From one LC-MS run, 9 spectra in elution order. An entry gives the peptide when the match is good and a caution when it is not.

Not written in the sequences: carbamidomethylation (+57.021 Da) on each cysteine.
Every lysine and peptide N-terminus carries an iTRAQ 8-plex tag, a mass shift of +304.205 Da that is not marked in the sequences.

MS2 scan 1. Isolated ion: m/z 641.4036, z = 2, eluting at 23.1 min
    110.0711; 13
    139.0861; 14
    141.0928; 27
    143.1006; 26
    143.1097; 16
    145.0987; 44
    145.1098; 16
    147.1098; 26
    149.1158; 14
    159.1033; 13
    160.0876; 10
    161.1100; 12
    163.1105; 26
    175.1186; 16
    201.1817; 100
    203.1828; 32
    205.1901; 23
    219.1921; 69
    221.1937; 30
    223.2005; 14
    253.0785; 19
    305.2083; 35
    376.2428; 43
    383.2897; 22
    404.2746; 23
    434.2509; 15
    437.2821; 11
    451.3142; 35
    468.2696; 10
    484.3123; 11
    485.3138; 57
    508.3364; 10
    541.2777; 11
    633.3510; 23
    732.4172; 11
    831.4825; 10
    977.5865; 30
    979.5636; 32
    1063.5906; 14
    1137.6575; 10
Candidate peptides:
* AGAEVVK | 90%
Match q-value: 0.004
Source protein: Tyrosine--tRNA ligase (C7M84_002630, A0A3R7MJV2)
Ions assigned: 376.2428 -> b1, 451.3142 -> y1, 305.2083 -> whole tag, 633.3510 -> b4, 732.4172 -> b5, 831.4825 -> b6

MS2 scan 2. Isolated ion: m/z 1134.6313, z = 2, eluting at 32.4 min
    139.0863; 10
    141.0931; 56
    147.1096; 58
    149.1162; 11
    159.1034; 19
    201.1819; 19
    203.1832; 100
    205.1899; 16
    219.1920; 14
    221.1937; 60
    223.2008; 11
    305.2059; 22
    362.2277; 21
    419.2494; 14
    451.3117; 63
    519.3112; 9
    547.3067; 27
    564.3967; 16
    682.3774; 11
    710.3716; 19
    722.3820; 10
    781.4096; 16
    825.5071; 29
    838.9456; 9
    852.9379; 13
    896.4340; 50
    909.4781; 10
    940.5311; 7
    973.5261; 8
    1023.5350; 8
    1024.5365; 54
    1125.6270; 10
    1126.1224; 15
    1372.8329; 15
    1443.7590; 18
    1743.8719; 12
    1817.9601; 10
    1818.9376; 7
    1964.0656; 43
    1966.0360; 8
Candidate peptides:
* GGQYADKDNFLK | 90%
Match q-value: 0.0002
Ions assigned: 451.3117 -> y1, 896.4340 -> b6, 825.5071 -> y4, 547.3067 -> b3, 362.2277 -> b1, 710.3716 -> b4, 1443.7590 -> b8, 781.4096 -> b5, 564.3967 -> y2, 1126.1224 -> prec-NH3 2+, 1372.8329 -> y6, 419.2494 -> b2, 852.9379 -> b10 2+, 682.3774 -> a4, 722.3820 -> b8 2+, 909.4781 -> b11 2+, 1125.6270 -> prec-H2O 2+, 1817.9601 -> b11, 519.3112 -> a3, 940.5311 -> y5

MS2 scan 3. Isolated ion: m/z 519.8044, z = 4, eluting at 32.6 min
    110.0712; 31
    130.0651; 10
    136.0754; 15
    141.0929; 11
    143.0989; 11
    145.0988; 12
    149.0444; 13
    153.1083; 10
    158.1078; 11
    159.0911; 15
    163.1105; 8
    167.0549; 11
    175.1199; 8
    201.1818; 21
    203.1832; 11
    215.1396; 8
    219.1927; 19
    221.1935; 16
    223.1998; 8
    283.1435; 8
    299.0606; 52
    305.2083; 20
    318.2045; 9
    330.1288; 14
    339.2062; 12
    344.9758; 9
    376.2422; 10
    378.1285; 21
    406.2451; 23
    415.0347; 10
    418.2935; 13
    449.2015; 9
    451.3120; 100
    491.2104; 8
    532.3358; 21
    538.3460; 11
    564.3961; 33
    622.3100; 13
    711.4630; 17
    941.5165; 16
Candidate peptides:
* LNHKDFDFK | 95%
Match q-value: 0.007
Ions assigned: 451.3120 -> y1, 110.0712 -> imm(H), 406.2451 -> b5 3+, 532.3358 -> b2, 378.1285 -> int(DFD), 418.2935 -> b1

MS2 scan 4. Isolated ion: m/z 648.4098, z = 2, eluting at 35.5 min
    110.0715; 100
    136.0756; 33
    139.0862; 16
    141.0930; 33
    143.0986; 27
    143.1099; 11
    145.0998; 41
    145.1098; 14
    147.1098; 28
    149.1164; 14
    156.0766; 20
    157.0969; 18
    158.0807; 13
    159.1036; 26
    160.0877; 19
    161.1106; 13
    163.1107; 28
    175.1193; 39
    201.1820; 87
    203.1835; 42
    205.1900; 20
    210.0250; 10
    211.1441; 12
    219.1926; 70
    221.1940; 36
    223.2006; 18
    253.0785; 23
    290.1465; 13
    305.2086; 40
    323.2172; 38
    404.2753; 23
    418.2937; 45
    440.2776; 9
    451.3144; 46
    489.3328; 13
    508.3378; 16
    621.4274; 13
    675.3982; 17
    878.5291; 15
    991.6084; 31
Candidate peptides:
* LAADIGK | 90%
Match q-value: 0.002
Ions assigned: 451.3144 -> y1, 418.2937 -> b1, 675.3982 -> b4, 508.3378 -> y2, 878.5291 -> y6, 621.4274 -> y3, 489.3328 -> b2

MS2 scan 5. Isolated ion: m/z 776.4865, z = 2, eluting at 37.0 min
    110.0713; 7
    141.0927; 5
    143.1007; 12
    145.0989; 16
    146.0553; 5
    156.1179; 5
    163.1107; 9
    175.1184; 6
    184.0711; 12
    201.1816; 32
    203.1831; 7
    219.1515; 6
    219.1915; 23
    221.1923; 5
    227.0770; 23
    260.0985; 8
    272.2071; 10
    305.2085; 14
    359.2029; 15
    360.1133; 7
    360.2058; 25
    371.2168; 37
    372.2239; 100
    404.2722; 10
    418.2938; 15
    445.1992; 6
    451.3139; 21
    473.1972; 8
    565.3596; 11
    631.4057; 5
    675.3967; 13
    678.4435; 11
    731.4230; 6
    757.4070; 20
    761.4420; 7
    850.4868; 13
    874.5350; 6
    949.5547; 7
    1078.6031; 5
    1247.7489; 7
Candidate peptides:
* LNTQILNK | 90%
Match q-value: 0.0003
Source protein: DNA topoisomerase I (C7M84_013307, A0A3R7LZ58)
Ions assigned: 451.3139 -> y1, 418.2938 -> b1, 565.3596 -> y2, 678.4435 -> y3, 761.4420 -> b4, 874.5350 -> b5

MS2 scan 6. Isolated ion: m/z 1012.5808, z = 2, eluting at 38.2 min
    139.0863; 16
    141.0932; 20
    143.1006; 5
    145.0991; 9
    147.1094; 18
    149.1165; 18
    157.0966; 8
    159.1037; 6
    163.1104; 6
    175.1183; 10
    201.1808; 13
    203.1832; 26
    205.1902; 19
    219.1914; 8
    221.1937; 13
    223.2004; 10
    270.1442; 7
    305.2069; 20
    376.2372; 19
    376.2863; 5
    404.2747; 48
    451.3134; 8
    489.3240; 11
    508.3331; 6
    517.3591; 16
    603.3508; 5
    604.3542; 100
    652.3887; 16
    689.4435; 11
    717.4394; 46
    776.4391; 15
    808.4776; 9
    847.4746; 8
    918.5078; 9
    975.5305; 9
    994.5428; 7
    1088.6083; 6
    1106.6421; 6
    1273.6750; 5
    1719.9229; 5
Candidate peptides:
* VLSGDAAGLQGVGSGK | 99%
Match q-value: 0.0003
Source protein: legumain (C7M84_021505, A0A423S9E0)
Ions assigned: 404.2747 -> b1, 305.2069 -> whole tag, 652.3887 -> y4, 517.3591 -> b2, 776.4391 -> b5, 808.4776 -> y6, 975.5305 -> b8, 918.5078 -> b7, 451.3134 -> y1, 847.4746 -> b6, 1088.6083 -> b9, 508.3331 -> y2, 1106.6421 -> y9, 1273.6750 -> b11, 376.2863 -> a1

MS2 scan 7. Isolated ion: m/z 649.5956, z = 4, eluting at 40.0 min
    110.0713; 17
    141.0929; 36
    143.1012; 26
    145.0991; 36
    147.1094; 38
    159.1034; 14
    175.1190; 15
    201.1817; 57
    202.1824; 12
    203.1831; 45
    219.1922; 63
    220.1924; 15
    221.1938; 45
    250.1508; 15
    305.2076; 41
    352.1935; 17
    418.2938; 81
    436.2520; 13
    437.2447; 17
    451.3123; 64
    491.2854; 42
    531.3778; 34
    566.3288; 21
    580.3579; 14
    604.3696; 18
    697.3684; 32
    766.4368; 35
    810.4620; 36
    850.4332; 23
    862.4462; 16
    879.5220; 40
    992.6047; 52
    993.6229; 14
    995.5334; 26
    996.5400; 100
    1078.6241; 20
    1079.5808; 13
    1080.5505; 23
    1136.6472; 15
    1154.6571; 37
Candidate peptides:
* GFGHIGVMVPDVDKACER | 90%
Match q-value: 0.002
Source protein: Lactoylglutathione lyase (C7M84_005519, A0A423THJ4)
Ions assigned: 491.2854 -> b2-H2O, 697.3684 -> y9 2+, 566.3288 -> b3, 352.1935 -> b4 2+, 437.2447 -> b6 2+, 110.0713 -> imm(H), 175.1190 -> y1

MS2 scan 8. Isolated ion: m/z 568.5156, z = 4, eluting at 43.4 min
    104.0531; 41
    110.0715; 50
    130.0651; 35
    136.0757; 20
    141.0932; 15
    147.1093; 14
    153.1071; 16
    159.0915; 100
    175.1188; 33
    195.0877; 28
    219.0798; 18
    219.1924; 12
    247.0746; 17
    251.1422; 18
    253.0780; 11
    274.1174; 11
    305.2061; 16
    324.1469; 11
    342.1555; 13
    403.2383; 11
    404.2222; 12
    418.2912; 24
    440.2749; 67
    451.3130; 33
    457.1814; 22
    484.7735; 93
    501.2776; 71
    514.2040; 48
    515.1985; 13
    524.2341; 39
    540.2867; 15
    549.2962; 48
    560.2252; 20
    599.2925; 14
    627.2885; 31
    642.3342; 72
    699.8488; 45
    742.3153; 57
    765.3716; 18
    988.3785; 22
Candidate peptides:
* HGFDGLDMDWEYPTQR | 60%
Ions assigned: 159.0915 -> imm(W), 501.2776 -> y4, 110.0715 -> imm(H), 104.0531 -> imm(M), 175.1188 -> y1, 136.0757 -> imm(Y), 251.1422 -> y4 2+, 404.2222 -> y3

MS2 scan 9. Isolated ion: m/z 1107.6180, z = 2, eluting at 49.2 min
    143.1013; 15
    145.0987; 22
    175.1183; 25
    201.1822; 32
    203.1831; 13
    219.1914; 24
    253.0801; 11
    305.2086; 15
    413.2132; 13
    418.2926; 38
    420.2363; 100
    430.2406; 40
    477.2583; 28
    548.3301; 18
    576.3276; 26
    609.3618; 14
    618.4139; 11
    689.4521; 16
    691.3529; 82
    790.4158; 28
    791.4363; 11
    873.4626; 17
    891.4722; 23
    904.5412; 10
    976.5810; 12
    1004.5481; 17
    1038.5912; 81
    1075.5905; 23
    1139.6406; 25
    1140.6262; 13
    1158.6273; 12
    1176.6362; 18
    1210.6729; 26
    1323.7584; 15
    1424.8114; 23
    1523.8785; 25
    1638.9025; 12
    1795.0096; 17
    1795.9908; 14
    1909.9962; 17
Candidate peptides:
* DGVDVTLATPPTSLLPSAR | 99%
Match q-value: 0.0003
Ions assigned: 420.2363 -> b1, 691.3529 -> b4, 1038.5912 -> y10, 430.2406 -> y4, 477.2583 -> b2, 790.4158 -> b5, 1210.6729 -> y12, 576.3276 -> b3, 175.1183 -> y1, 1523.8785 -> y15, 1139.6406 -> y11, 1424.8114 -> y14, 1075.5905 -> b8, 891.4722 -> b6, 548.3301 -> a3, 1176.6362 -> b9, 1795.0096 -> y18, 1004.5481 -> b7, 873.4626 -> b6-H2O, 1323.7584 -> y13, 609.3618 -> int(PPTSLL), 413.2132 -> y4-NH3, 1158.6273 -> b9-H2O, 1638.9025 -> y16

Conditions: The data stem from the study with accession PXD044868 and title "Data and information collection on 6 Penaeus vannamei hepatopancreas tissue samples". The sample analysed here came from Penaeus vannamei. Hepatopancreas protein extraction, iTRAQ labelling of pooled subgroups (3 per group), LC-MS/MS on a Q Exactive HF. Recorded for this sample: material: hepatopancreas; treatment: white spot syndrome virus infection; time: 12 h post infection. The proteins had been digested by trypsin. Note that the instrument was Q Exactive HF.